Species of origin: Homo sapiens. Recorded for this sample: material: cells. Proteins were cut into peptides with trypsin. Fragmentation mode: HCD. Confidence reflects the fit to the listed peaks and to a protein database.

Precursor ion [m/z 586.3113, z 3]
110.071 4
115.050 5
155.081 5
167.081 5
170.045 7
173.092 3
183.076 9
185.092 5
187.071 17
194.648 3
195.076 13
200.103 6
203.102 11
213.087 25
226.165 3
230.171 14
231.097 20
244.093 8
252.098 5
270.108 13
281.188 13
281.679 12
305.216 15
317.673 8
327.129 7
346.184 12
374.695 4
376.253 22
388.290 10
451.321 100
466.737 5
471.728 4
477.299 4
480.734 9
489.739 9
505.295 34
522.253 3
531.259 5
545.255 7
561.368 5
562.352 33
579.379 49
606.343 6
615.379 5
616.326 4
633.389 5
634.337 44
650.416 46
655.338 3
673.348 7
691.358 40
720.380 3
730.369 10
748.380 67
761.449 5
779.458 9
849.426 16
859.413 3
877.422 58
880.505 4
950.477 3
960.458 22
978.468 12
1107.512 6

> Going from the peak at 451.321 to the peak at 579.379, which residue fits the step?
The interval measures 128.058 and matches glutamine (Q), residue mass 128.059.

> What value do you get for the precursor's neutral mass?
(m/z − 1.00728) × 3 = 1755.912 Da.

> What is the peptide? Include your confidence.
[TMTpro]-AEEGGETEAQK[TMTpro]
Reliability: 99%

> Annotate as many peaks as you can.
internal GG 115.050; internal EG 187.071; internal AQ 200.103; internal ET-CO 203.102; internal ET-H2O 213.087; y1++ 226.165; internal ET 231.097; internal EGG 244.093; y2-NH3++ 281.679; intact tag 305.216; b1+ 376.253; y1+ 451.321; a2+ 477.299; b2+ 505.295; y2-H2O+ 561.368; y2-NH3+ 562.352; y2+ 579.379; a3+ 606.343; b3-H2O+ 616.326; y3-NH3+ 633.389; b3+ 634.337; y3+ 650.416; b4-H2O+ 673.348; b4+ 691.358; a5+ 720.380; b5-H2O+ 730.369; b5+ 748.380; y4-H2O+ 761.449; y4+ 779.458; a6+ 849.426; b6-H2O+ 859.413; b6+ 877.422; y5+ 880.505; a7+ 950.477; b7-H2O+ 960.458; b7+ 978.468; b8+ 1107.512

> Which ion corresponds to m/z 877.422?
The peak at m/z 877.422 is the ion b6+, which here means the first 6 residues (AEEGGE), charge 1+.

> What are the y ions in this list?
y1, y2, y3, y4 and y5.

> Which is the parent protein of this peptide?
SH3 domain-binding glutamic acid-rich protein (SH3BGR, P55822), residues 172 to 182.

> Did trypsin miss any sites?
No missed sites.